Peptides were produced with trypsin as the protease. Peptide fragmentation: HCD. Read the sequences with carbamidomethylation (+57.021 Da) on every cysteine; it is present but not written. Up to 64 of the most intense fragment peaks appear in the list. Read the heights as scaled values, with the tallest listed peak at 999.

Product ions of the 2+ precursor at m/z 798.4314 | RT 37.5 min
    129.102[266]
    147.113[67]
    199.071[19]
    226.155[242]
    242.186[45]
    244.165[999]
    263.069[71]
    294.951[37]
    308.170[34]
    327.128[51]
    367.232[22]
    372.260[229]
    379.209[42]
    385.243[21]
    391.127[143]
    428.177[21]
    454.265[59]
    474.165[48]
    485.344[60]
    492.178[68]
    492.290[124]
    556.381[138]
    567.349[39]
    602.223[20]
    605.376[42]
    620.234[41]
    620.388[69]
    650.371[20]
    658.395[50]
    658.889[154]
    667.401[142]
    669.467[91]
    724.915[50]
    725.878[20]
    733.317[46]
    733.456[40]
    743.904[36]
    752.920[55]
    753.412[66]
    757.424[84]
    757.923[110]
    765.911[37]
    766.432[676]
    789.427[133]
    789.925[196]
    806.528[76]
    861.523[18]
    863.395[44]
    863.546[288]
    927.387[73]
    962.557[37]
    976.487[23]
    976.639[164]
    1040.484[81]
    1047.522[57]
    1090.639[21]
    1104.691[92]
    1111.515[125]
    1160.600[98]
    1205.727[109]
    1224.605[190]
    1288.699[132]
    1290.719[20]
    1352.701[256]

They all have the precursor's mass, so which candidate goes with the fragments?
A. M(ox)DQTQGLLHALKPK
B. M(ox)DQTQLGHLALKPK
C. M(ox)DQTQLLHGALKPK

Best fit: B
Match counts for b and y ions: 19 for A, 22 for B and 20 for C.

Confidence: firm
Explained peaks:
y2 244.165
precursor-CH4SO++ 766.432
y8 863.546
y1-H2O 129.102
b12 1352.701
y2-H2O 226.155
y3 372.260
precursor-NH3++ 789.925
b11 1224.605
y9 976.639
y12-NH3++ 658.889
b3 391.127
y12++ 667.401
y5 556.381
precursor-H2O++ 789.427
b12-CH4SO 1288.699
b10 1111.515
y11 1205.727
b11-CH4SO 1160.600
y10 1104.691
y6 669.467
b9 1040.484
y7 806.528
b2 263.069
b4 492.178
y1 147.113
y4 485.344
b10-CH4SO 1047.522
b3-CH4SO 327.128
y13++ 724.915
y12-H2O++ 658.395
b4-H2O 474.165
b6 733.317
LK internal 242.186
b8-CH4SO 863.395
GHLA internal 379.209
b5 620.234
LGH internal 308.170
b9-CH4SO 976.487
b4-CH4SO 428.177
b5-H2O 602.223
b2-CH4SO 199.071